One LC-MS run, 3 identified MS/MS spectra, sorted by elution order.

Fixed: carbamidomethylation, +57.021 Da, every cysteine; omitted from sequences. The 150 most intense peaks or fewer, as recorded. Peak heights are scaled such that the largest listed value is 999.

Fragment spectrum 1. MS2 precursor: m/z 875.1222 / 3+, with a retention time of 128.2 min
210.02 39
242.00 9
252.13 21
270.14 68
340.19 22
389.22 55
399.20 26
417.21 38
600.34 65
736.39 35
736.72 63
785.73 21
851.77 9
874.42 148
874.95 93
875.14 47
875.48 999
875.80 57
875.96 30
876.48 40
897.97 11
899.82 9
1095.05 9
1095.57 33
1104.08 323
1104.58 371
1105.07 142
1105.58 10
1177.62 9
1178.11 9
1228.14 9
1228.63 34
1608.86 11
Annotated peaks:
mz,ion
600.34,y_6
1608.86,y_15
897.97,y_17++
1104.08,y_21++
1177.62,y_22++
1228.14,y_23++
270.14,b_3
417.21,b_4
1095.05,y_21-H2O++
1095.57,y_21-NH3++
252.13,b_3-H2O
399.20,b_4-H2O
389.22,a_4
1104.58,y_21++ iso1
1105.07,y_21++ iso2
1105.58,y_21++ iso3
Peptide call: APTFPESVADGTVATWHKKPGEAVK
Probability correct: 90%
Alternatives: none
Calculated monoisotopic mass: 2622.3442 Da | Explained intensity: 42% | Protein: Dihydrolipoyllysine-residue succinyltransferase component of 2-oxoglutarate dehydrogenase complex (sucB, Q88FB0) | Species: Pseudomonas putida | Stretches of unproven order: A1-P2, P5-V8, A9-D10, G11-K19, P20-K25

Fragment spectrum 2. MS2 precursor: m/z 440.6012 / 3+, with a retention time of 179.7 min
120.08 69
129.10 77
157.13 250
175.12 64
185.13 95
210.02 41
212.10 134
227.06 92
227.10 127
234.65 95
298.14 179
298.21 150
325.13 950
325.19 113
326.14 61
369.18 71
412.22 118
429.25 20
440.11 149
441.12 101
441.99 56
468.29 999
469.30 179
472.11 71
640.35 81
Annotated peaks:
mz,ion
175.12,y_1
468.29,y_4
234.65,y_4++
185.13,b_2
298.21,b_3
429.25,b_4
640.35,b_6
157.13,a_2
212.10,internal PN
325.19,internal PNL
469.30,y_4 iso1
Peptide call: AIIMPNLVPPVR
Probability correct: 99%
Alternatives: none
Calculated monoisotopic mass: 1318.7795 Da | Explained intensity: 50% | Protein: Dihydroorotase (pyrC, Q88NW7) | Species: Pseudomonas putida | Stretches of unproven order: A1-I2, P5-N6, L7-V8, P9-V11

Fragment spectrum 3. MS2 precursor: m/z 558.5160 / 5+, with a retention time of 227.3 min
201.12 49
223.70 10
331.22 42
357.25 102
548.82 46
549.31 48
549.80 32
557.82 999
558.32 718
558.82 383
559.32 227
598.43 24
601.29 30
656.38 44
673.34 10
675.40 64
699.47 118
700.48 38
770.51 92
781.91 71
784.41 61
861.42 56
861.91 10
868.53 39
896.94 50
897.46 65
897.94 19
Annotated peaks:
mz,ion
357.25,y_3
598.43,y_5
699.47,y_6
770.51,y_7
673.34,b_7
601.29,b_11++
700.48,y_6 iso1
Peptide call: LASDKSAYIDHLLTYVDLATLKPLK
Probability correct: 90%
Alternatives: none
Calculated monoisotopic mass: 2787.5422 Da | Explained intensity: 12% | Protein: phosphomannomutase (cpsG, Q88LZ9) | Species: Pseudomonas putida | Stretches of unproven order: L1-A7, Y8-H11, L12-L18, L21-K22, P23-K25

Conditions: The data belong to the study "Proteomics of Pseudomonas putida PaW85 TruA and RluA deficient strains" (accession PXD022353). The sample is from Pseudomonas putida KT2440. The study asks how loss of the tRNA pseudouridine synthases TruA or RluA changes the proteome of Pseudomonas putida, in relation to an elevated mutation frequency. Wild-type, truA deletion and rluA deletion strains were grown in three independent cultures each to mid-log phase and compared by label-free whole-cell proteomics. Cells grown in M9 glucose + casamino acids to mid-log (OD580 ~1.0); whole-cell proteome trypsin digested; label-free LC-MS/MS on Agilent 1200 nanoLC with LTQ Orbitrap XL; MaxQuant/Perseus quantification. Proteolytic enzyme: trypsin. Instrument: LTQ Orbitrap XL.